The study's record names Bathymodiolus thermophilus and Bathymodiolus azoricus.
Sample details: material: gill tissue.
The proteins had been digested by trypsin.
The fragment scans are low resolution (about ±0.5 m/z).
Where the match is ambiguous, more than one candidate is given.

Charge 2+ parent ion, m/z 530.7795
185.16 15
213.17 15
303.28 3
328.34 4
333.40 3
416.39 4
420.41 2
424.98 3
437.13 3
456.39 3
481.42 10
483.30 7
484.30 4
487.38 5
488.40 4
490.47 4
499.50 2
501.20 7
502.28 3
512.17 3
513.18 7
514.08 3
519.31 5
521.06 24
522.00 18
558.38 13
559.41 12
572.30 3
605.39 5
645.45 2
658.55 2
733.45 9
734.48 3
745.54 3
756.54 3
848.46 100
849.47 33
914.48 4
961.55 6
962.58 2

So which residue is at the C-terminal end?
Residue: lysine (K).

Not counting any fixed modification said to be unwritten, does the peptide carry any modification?
Negative.

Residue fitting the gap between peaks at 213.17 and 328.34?
The observed gap, 115.17, agrees with the residue mass of aspartate (D), 115.03.

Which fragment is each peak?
[(185.16, "a2"), (213.17, "b2"), (303.28, "y5(2+)"), (328.34, "b3"), (456.39, "b4"), (481.42, "y8(2+)"), (490.47, "y4"), (605.39, "y5"), (733.45, "y6"), (734.48, "y6+i"), (848.46, "y7"), (849.47, "y7+i"), (914.48, "b8"), (961.55, "y8"), (962.58, "y8+i")]

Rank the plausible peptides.
VLDQDTIEK - 0.99

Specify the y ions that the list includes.
y4, y5, y6, y7 and y8.

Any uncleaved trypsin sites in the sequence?
Missed cleavages: none.